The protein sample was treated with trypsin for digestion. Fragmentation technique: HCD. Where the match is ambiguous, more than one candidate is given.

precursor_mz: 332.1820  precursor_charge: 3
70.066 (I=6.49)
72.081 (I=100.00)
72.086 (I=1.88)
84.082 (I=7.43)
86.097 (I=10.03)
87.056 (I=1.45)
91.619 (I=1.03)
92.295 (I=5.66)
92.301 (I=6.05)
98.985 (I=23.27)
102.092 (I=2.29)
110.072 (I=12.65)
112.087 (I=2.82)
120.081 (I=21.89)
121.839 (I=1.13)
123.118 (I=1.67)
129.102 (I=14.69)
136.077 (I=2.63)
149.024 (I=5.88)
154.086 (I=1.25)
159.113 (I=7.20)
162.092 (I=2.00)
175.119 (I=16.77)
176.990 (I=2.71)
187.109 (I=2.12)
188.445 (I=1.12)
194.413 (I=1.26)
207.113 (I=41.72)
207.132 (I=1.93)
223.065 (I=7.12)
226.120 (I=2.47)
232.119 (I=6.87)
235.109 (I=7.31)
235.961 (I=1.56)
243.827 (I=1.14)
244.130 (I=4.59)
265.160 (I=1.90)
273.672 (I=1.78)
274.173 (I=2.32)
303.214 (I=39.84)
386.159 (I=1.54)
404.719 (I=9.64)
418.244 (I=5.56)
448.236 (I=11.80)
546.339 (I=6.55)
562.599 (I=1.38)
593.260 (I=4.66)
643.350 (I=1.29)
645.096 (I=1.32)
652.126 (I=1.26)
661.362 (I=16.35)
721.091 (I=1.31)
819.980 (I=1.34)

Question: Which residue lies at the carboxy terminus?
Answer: It is arginine (R).

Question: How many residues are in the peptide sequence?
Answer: Peptide length = 8 residues.

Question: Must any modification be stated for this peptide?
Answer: No modifications to list.

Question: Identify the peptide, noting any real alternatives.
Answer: VSFDKDKR
Certainty: 99%

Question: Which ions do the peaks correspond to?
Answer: 72.081 immonium V; 207.113 int. SF-CO; 303.214 y2; 120.081 immonium F; 175.119 y1; 661.362 y5; 448.236 y7²⁺; 404.719 y6²⁺; 84.082 immonium K-NH3; 235.109 int. SF; 159.113 a2; 546.339 y4; 418.244 y3; 244.130 int. DK; 112.087 immonium R-NH3; 187.109 b2; 265.160 y4-NH3²⁺; 273.672 y4²⁺; 643.350 y5-H2O